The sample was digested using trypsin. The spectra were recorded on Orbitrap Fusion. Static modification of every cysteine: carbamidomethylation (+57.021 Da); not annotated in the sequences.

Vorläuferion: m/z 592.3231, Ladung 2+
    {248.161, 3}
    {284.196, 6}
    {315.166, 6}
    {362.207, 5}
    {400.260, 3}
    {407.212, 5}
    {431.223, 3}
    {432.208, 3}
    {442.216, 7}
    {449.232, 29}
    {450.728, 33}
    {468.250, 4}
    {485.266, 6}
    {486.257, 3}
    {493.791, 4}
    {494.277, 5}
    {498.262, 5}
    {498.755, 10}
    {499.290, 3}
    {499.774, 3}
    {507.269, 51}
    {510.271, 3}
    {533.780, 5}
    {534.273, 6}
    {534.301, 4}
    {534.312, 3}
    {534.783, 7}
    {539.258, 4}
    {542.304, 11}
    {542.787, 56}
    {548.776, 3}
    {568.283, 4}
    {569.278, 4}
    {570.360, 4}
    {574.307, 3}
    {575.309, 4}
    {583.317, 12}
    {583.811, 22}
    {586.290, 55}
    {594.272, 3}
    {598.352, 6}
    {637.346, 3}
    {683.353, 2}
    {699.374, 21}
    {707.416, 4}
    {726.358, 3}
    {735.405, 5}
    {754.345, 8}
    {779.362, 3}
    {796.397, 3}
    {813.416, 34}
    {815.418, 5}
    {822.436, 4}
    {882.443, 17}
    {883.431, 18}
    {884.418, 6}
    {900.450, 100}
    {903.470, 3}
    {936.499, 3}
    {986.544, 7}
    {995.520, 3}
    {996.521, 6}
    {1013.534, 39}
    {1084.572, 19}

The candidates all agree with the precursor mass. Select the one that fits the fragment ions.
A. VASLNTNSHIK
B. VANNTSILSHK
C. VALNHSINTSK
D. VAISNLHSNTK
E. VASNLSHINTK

D, i.e. VAISNLHSNTK. Per candidate, the matched b and y ions number 8 for A, 4 for B, 9 for C, 17 for D and 10 for E.

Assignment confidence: near certain, 99%
Assigned peaks: y8 900.450 | y10++ 542.787 | y5 586.290 | y9++ 507.269 | y9 1013.534 | y7 813.416 | y8++ 450.728 | y4 449.232 | prec-NH3++ 583.811 | y6 699.374 | y10 1084.572 | y8-NH3 883.431 | y8-H2O 882.443 | prec-H2O++ 583.317 | y9-NH3++ 498.755 | y8-NH3++ 442.216 | int(ISN) 315.166 | b3 284.196 | b5 485.266 | b6 598.352 | y10-NH3++ 534.273 | b7 735.405 | y7++ 407.212 | y10-H2O++ 533.780 | y9-H2O++ 498.262 | b8 822.436 | y5-H2O 568.283 | a6 570.360 | a7 707.416 | y7-NH3 796.397 | y4-NH3 432.208 | y9-H2O 995.520 | y4-H2O 431.223 | y2 248.161